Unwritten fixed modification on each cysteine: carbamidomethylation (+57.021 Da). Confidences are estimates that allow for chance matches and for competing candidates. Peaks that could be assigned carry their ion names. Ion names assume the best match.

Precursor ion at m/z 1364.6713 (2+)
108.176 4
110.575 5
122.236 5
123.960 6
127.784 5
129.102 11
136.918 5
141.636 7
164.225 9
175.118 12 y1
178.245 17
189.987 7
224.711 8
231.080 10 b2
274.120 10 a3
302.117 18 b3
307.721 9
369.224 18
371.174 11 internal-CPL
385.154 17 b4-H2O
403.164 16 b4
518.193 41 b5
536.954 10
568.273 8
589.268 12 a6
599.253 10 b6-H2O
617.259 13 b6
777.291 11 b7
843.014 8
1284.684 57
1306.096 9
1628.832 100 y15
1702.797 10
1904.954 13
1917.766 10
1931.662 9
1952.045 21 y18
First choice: [+26.0157]-M[+15.9949]GATDVCPLIPVAGITLEECAELAR (40%)
Precursor neutral mass: 2727.328 Da

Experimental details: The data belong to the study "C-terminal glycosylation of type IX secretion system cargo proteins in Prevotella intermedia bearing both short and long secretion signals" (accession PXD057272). Organism(s): Prevotella intermedia ATCC 25611 = DSM 20706. Sample details: strain: ATCC 25611; medium: brain-heart infusion and tryptic soy broth with hemin, vitamin K and cysteine; time: 24 h growth. Protein cleavage by trypsin. Data were collected on Orbitrap Fusion Lumos.